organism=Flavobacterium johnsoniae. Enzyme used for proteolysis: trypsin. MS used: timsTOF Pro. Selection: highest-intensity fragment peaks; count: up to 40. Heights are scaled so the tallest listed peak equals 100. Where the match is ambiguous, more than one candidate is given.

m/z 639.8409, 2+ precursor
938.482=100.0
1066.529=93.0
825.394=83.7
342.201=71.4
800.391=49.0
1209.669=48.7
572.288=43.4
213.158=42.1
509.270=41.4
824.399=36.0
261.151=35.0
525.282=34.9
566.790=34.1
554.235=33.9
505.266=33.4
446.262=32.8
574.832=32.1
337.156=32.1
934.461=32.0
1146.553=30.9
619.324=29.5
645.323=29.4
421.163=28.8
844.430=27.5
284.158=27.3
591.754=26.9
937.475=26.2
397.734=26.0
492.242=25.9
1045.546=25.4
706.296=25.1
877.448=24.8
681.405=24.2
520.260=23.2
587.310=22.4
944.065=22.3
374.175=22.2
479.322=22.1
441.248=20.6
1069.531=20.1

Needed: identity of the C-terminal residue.
It is lysine (K).

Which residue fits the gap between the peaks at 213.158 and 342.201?
Here the gap is 129.043, a match for glutamate (E) with its residue mass of 129.043.

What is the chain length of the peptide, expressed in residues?
Length: 10 residues.

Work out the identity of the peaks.
ion	m/z
b2	213.158
y2	261.151
b3	342.201
y4-NH3	492.242
y4	509.270
y6	824.399
y7	937.475
y8	1066.529

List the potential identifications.
IVELWEFTNK, probability 99%

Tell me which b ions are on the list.
b2 and b3.